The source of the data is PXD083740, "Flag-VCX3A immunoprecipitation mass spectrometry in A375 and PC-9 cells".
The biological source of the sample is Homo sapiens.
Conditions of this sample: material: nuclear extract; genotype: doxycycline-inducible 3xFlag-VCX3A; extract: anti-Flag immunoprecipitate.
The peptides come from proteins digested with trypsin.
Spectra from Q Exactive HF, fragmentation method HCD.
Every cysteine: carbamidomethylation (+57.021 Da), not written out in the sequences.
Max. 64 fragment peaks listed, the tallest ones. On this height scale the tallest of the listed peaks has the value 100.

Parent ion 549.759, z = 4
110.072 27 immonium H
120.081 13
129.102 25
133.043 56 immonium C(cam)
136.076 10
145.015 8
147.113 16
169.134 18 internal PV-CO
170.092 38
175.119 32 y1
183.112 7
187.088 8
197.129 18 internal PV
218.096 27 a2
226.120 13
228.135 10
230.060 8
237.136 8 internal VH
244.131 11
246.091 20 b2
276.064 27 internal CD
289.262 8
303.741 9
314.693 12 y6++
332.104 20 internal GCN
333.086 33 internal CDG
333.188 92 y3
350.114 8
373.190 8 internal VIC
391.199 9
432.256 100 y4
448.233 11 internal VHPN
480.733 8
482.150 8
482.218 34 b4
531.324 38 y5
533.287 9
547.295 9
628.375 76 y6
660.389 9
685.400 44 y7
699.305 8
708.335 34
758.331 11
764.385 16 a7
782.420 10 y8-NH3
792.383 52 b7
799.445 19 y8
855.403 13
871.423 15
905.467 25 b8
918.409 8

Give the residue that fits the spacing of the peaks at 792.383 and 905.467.
The interval measures 113.084 and matches leucine or isoleucine (L/I), residue mass 113.084.

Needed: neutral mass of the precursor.
It comes to 2195.007 Da, via (m/z − 1.00728) × 4.

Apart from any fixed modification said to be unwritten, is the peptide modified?
No.

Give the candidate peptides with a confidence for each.
NMVHPNVICDGCNGPVVGTR (99%)